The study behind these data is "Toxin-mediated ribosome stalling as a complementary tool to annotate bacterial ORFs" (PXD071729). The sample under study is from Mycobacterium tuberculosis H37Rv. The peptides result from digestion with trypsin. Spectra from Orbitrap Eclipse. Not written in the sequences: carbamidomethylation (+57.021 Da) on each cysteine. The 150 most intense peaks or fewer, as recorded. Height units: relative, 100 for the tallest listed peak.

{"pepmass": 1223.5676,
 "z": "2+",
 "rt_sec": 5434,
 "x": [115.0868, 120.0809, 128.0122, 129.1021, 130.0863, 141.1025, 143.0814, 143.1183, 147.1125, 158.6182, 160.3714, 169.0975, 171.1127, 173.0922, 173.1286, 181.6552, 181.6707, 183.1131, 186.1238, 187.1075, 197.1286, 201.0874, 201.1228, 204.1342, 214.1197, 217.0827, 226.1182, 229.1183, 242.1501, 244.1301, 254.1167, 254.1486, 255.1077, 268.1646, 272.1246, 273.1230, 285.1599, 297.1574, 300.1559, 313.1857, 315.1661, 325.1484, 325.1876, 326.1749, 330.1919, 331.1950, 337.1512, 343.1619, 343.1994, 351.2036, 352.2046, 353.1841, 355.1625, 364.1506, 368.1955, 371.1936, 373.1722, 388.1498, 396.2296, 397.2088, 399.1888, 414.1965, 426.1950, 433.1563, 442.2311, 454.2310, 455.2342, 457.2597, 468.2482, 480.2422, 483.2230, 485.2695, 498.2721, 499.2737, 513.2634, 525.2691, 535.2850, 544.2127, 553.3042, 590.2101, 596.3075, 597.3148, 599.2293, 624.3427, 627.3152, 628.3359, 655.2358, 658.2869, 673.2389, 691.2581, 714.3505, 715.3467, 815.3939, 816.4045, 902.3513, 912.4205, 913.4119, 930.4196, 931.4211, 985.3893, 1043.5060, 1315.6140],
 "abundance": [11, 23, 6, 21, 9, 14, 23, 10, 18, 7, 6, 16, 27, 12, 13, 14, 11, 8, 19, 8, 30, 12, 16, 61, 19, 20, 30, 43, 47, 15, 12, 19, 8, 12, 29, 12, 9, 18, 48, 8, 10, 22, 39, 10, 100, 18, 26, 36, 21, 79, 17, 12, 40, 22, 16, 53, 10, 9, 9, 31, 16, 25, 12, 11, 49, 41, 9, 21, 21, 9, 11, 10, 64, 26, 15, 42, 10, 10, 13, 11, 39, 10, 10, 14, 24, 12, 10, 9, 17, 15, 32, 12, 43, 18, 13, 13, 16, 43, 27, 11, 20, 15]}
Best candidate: AAVEAATVTDSDGNTIDTSEFFGK
Confidence: 0.99
Modified residues: none; Elemental formula: C104H160N26O42; Calculated monoisotopic mass: 2445.1183 Da; Intensity explained: 48%; Bonds covered: 15 of 23; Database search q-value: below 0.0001; Protein match: Trigger factor (tig, P9WG55); Residues: 416-439; Measured neutral mass: 2445.121 Da; Stretches of unproven order: T7-D12, G13-T15
What each peak is: 351.20: y3, 498.27: y4, 204.13: y2, 371.19: b4, 442.23: b5, 300.16: int(AVE), 242.15: b3, 930.42: y8, 815.39: y7, 596.31: b7-H2O, 714.35: y6, 226.12: int(AAT-H2O), 272.12: int(EAA), 931.42: y8+i, 499.27: y4+i, 627.32: y5, 120.08: Imm-F, 143.08: b2, 364.15: int(SEF), 129.10: y1-H2O, 343.20: a4, 1043.51: y9, 186.12: y2-H2O, 816.40: y7+i, 147.11: y1, 352.20: y3+i, 513.26: b6, 1315.61: y12, 244.13: int(AAT), 912.42: y8-H2O, 353.18: b4-H2O, 115.09: a2, 433.16: int(DTSE), 485.27: a6, 597.31: b7-H2O+i, 373.17: int(EAAT), 130.09: y1-NH3, 388.15: int(DGNT), 187.11: y2-NH3